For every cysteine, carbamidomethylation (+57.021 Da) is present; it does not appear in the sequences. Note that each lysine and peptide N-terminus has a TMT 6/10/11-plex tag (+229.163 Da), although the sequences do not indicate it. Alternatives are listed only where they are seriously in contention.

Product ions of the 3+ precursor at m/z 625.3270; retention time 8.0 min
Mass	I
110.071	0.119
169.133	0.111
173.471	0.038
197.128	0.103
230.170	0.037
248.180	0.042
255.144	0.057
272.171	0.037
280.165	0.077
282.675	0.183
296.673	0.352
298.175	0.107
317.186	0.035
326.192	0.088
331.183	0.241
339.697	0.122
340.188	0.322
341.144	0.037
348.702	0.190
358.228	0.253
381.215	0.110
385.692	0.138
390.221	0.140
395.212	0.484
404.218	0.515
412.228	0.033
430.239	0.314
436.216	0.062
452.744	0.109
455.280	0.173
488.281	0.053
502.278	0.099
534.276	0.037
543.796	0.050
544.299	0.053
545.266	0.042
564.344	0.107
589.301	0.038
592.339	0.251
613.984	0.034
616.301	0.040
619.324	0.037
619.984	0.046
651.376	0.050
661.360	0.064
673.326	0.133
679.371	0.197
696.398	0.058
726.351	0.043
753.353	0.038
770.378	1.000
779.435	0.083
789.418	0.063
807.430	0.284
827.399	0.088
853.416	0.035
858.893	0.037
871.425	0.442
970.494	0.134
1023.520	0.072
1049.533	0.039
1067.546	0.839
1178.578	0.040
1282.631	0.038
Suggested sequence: GAPHSQPVTPGADGTPR 0.99
Modified residues: only the fixed ones | Calculated monoisotopic mass: 1872.9645 Da | Precursor mass error: -2.8 ppm | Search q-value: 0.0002 | From protein: Putative spindle pole body component alp6 protein (CTHT_0063320, G0SED1) | Protein's organism: Chaetomium thermophilum
Peaks accounted for: 272.17 -> y2, 430.24 -> y4, 545.27 -> y5, 616.30 -> y6, 673.33 -> y7, 770.38 -> y8, 385.69 -> y8++, 871.43 -> y9, 436.22 -> y9++, 970.49 -> y10, 1067.55 -> y11, 534.28 -> y11++, 1282.63 -> y13, 358.23 -> b2, 455.28 -> b3, 592.34 -> b4, 296.67 -> b4++, 679.37 -> b5, 340.19 -> b5++, 807.43 -> b6, 404.22 -> b6++, 452.74 -> b7++, 502.28 -> b8++, 255.14 -> y2-NH3, 412.23 -> y4-H2O, 753.35 -> y8-NH3, 853.42 -> y9-H2O, 1049.53 -> y11-H2O, 1178.58 -> y12-NH3, 589.30 -> y12-H2O++, 661.36 -> b5-H2O, 331.18 -> b5-H2O++, 789.42 -> b6-H2O, 395.21 -> b6-H2O++, 543.80 -> b9-H2O++, 564.34 -> a4, 651.38 -> a5, 779.44 -> a6, 619.32 -> prec-H2O+++, 169.13 -> internal-PV-CO, 197.13 -> internal-PV, 280.17 -> internal-PVT-H2O, 298.18 -> internal-PVT, 341.14 -> internal-PGAD, 110.07 -> imm. H, 230.17 -> cleaved tag, 544.30 -> b9-H2O++ isotope

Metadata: Source organism: Thermochaetoides thermophila. Conditions of this sample: strain: CGMCC 3.17990; material: mycelium; medium: CCM medium; time: 3 days growth; temperature: 30, 50 and 55 °C mixed in one TMT set; fraction: 14. Digestion was done with trypsin. The peptide ions were fragmented by HCD; the mass spectrometer was Q Exactive Plus.